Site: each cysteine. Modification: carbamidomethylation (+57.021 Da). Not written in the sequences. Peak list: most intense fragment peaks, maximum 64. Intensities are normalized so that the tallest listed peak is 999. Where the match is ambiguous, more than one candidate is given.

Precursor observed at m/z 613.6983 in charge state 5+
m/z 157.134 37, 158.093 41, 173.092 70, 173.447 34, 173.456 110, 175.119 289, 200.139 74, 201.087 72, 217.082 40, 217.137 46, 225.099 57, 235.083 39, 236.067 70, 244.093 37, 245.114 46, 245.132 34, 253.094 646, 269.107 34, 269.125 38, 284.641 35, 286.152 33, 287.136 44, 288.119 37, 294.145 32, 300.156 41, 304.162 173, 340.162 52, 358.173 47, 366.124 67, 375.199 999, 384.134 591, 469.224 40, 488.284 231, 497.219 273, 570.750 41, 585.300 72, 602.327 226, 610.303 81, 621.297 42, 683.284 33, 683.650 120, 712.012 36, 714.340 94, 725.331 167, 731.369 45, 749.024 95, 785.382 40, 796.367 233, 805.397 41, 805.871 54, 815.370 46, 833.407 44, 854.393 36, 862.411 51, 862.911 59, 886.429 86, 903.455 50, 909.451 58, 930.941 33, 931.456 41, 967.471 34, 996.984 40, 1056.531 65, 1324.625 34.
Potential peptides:
1. DHMILDALTDAYHNIHMGITAENIAER [very strong, 99%]
Modifications: none
Formula: C131H206N38O43S2
Calculated mass: 3063.4542 Da
Matched intensity: 84%
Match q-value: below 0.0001
Protein match: Acetyl-CoA C-acetyltransferase (atoB, D5RE94)
Protein positions: 142-168
Measured neutral mass: 3063.455 Da
Residues the ladder does not order: D1-H2, T9-N14, M17-G18, T20-A21
Peak annotations:
m/z 157.134 37 = unassigned, 158.093 41 = y1-NH3, 173.092 70 = int TA, 173.447 34 = unassigned, 173.456 110 = unassigned, 175.119 289 = y1, 200.139 74 = unassigned, 201.087 72 = int AE, 217.082 40 = int TD, 217.137 46 = int MI-CO, 225.099 57 = a2, 235.083 39 = b2-H2O, 236.067 70 = unassigned, 244.093 37 = int EN, 245.114 46 = unassigned, 245.132 34 = int MI, 253.094 646 = b2, 269.107 34 = int HM, 269.125 38 = unassigned, 284.641 35 = unassigned, 286.152 33 = y2-H2O, 287.136 44 = y2-NH3, 288.119 37 = int TDA, 294.145 32 = unassigned, 300.156 41 = int LDA, 304.162 173 = y2, 340.162 52 = unassigned, 358.173 47 = y3-NH3, 366.124 67 = b3-H2O, 375.199 999 = y3, 384.134 591 = b3, 469.224 40 = a4, 488.284 231 = y4, 497.219 273 = b4, 570.750 41 = unassigned, 585.300 72 = y5-NH3, 602.327 226 = y5, 610.303 81 = b5, 621.297 42 = unassigned, 683.284 33 = unassigned, 683.650 120 = b18^3+, 712.012 36 = unassigned, 714.340 94 = y6-NH3, 725.331 167 = b6, 731.369 45 = y6, 749.024 95 = unassigned, 785.382 40 = y7-NH3, 796.367 233 = b7, 805.397 41 = unassigned, 805.871 54 = b14^2+, 815.370 46 = unassigned, 833.407 44 = unassigned, 854.393 36 = unassigned, 862.411 51 = b15^2+, 862.911 59 = b15^2+ M+1, 886.429 86 = y8-NH3, 903.455 50 = y8, 909.451 58 = b8, 930.941 33 = b16^2+, 931.456 41 = unassigned, 967.471 34 = unassigned, 996.984 40 = unassigned, 1056.531 65 = y10-NH3, 1324.625 34 = y12-NH3.

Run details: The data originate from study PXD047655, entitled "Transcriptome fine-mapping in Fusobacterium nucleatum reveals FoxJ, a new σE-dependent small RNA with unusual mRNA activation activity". Sampled organism(s): Fusobacterium nucleatum subsp. nucleatum ATCC 23726. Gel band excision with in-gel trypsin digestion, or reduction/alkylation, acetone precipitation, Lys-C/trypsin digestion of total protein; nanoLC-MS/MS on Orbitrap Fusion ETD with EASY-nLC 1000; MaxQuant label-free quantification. The sample: strain: ATCC 23726; material: cells; genome: NZ_CP028109.1. Proteins were proteolysed with trypsin. The fragmentation method was HCD, and the measurements were made on Orbitrap Fusion.